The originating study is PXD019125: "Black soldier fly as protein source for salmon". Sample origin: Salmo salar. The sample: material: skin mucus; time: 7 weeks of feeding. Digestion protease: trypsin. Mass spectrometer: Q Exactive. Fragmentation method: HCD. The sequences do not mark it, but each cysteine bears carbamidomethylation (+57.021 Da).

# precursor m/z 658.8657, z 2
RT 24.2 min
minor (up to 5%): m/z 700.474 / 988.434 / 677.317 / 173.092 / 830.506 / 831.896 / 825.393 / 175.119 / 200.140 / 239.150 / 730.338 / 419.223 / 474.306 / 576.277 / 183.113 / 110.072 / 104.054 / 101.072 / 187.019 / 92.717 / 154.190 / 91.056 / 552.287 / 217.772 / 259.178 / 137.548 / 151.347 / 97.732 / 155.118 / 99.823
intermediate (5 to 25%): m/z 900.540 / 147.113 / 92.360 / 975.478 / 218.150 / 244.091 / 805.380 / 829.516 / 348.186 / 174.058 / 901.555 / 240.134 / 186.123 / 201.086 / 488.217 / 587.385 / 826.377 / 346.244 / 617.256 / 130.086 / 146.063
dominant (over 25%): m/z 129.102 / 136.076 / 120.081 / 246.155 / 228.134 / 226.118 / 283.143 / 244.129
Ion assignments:
m/z 147.113: y1 +K
m/z 218.150: y2 +A
m/z 346.244: y3 +K
m/z 474.306: y4 +Q
m/z 587.385: y5 +I
m/z 700.474: y6 +L
m/z 829.516: y7 +E
m/z 900.540: y8 +A
m/z 174.058: b1 +[Acetyl]-M
m/z 488.217: b4 +DKA
m/z 617.256: b5 +E
m/z 730.338: b6 +L
m/z 129.102: y1-H2O
m/z 130.086: y1-NH3
m/z 200.140: y2-H2O
m/z 146.063: a1
m/z 101.072: Q immonium
m/z 104.054: M immonium
Sequence: [Acetyl]-MDKAELIQKAK
Assignment confidence: 99%
Not ruled out: none close
Chemical formula: C57H101N15O18S; Backbone bonds with an ion: 9 of 10; Precursor neutral mass: 1315.717 Da; Order not fixed by the main ion series: D2-K3